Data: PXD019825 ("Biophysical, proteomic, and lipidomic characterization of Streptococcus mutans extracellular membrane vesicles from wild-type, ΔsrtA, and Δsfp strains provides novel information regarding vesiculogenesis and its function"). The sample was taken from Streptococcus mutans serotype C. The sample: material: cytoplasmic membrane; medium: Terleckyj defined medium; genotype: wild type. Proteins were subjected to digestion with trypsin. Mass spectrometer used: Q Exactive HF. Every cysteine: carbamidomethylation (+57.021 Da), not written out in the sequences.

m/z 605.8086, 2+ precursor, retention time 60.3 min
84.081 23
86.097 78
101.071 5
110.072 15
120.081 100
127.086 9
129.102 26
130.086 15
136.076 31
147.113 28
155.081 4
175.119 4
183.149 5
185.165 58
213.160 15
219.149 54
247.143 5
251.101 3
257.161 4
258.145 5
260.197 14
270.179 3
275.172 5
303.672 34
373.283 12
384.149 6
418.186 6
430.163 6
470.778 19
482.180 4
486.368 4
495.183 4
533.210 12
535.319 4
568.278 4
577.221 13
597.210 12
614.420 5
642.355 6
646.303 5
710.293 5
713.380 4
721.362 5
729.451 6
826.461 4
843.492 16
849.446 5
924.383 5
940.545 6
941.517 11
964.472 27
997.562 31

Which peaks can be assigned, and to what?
{"147.113": "y1", "275.172": "y2", "535.319": "y4", "849.446": "y7", "964.472": "y8", "247.143": "b2", "129.102": "y1-H2O", "130.086": "y1-NH3", "257.161": "y2-H2O", "258.145": "y2-NH3", "219.149": "a2", "84.081": "K-NH3 immonium", "86.097": "L/I immonium", "101.071": "Q immonium", "120.081": "F immonium"}

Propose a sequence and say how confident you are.
FVDADQFIQK [0.99]
Apparently also in the isolation window: RKEIDLADYLDM[Oxidation]CR, charge 3, m/z 605.29; its peaks: y1 175.119, y3 482.180, y4 597.210, b5 642.355, y5 710.293